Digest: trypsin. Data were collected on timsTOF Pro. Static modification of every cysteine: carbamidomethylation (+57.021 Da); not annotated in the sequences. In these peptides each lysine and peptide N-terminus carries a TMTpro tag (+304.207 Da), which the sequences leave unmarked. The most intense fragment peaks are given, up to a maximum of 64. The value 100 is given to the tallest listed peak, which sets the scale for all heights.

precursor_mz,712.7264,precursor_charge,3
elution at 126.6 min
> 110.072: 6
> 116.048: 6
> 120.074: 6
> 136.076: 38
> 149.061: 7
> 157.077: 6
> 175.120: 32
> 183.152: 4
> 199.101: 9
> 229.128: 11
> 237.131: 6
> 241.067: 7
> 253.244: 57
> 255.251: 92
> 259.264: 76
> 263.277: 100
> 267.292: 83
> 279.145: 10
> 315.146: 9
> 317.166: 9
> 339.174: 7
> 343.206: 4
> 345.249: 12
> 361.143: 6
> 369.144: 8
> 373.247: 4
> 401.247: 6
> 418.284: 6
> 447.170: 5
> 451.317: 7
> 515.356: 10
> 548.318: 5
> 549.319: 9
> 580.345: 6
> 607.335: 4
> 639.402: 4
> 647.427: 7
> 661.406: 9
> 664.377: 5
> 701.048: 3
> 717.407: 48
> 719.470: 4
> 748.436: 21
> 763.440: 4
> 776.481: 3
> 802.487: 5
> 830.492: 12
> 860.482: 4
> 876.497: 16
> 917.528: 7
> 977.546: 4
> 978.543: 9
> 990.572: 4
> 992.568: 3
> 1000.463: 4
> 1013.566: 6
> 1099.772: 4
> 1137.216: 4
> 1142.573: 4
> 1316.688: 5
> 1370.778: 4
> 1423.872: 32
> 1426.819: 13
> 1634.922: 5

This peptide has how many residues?
16 residues in total.

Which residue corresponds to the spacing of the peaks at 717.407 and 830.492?
Delta = 113.085; match: leucine or isoleucine (L/I) (residue mass 113.084).

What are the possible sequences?
#1 PLSDISNQTQSIYIPR	0.99

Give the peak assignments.
175.120 -> y(1); 548.318 -> y(4); 661.406 -> y(5); 748.436 -> y(6); 876.497 -> y(7); 977.546 -> y(8); 515.356 -> b(2); 717.407 -> b(4); 830.492 -> b(5); 917.528 -> b(6); 1013.566 -> b(7)-H2O; 136.076 -> imm Y

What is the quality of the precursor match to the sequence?
That is an error of +1.2 ppm, since the calculated m/z is 712.7255.